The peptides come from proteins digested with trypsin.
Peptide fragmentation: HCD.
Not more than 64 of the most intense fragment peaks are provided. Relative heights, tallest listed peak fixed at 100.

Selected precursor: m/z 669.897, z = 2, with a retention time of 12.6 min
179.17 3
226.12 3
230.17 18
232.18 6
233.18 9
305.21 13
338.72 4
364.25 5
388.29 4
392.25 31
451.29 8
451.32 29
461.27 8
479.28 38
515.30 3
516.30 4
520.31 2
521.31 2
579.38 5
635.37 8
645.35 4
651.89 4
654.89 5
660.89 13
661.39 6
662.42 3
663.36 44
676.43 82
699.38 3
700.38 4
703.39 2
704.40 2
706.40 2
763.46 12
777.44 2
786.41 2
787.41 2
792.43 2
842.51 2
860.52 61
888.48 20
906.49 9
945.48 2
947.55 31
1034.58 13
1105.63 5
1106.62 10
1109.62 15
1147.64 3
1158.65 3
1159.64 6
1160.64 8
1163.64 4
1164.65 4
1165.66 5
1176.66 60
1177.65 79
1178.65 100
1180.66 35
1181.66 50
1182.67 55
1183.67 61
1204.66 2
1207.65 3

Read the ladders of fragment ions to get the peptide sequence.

Precursor m/z 669.897, charge 2+, neutral mass 1337.779 Da.

Series: y; read from: C-terminus; start: water plus a proton (19.018):
y1 451.32: +432.30 = K(+304.21)
y2 579.38: +128.06 = Q
y3 676.43: +97.05 = P
y4 763.46: +87.03 = S
y5 860.52: +97.06 = P
y6 947.55: +87.03 = S
From the end of the y ladder to the whole peptide (MH+): 391.24 = S with the terminal +304.21

For the b series, read from the N-terminus and start from a proton (1.007):
b1 392.25: +391.24 = S with the terminal +304.21
b2 479.28: +87.03 = S
b4 663.36: +184.08 = a gap (could be P + S, in either order)
b6 888.48: +225.12 = a gap (could be P + Q, in either order)
The whole peptide (MH+ - H2O) lies 432.30 above the last b ion, matching K(+304.21)

With a calculated mass of 1337.780 Da, [TMTpro]-SSPSPQK[TMTpro] is the matched peptide.

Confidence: secure
Ions assigned: {"451.32": "y_1+", "579.38": "y_2+", "676.43": "y_3+", "763.46": "y_4+", "860.52": "y_5+", "947.55": "y_6+", "392.25": "b_1+", "479.28": "b_2+", "663.36": "b_4+", "888.48": "b_6+", "842.51": "y_5-H2O+", "461.27": "b_2-H2O+", "645.35": "b_4-H2O+", "364.25": "a_1+", "451.29": "a_2+", "635.37": "a_4+", "660.89": "p-H2O++", "661.39": "p-NH3++", "305.21": "intact tag"}